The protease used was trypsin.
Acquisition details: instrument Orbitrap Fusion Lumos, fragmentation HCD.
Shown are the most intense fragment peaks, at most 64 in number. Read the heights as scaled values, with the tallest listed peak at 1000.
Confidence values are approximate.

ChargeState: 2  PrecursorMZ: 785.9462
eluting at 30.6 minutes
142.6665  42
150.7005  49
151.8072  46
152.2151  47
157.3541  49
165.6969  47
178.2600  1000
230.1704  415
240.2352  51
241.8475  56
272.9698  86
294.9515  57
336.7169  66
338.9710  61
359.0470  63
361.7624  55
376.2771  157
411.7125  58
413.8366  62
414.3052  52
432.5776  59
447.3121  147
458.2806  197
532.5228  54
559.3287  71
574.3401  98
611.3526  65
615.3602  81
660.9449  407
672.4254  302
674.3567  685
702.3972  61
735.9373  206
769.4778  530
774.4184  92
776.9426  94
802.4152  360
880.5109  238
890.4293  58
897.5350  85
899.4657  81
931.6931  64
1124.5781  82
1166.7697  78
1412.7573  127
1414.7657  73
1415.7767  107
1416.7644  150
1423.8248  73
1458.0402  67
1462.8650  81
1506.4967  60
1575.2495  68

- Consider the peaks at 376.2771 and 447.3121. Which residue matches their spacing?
  Observed 71.0350, residue mass 71.0371, matched to alanine (A).

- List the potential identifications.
  [TMT6plex]-K[Succinyl]TDQPPQAK[TMT6plex] 90%

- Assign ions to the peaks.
  376.2771 y1
447.3121 y2
672.4254 y4
336.7169 y4 2+
769.4778 y5
897.5350 y6
458.2806 b1
559.3287 b2
674.3567 b3
802.4152 b4
899.4657 b5
1124.5781 b7
880.5109 y6-NH3
774.4184 a4
776.9426 precursor-H2O 2+
230.1704 intact tag

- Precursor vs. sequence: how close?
  Taking 785.9457 as the calculated m/z, the error equals +0.7 ppm.

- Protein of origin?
  Heat shock 70 kDa protein 4 (Hspa4, A0A9J7JVZ4), residues 560 to 568 (shared; other genes: 3).

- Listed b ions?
  b1, b2, b3, b4, b5 and b7.

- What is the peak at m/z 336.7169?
  The ion observed at m/z 336.7169 is y4 2+. It represents the last 4 residues (PQAK), charge 2+.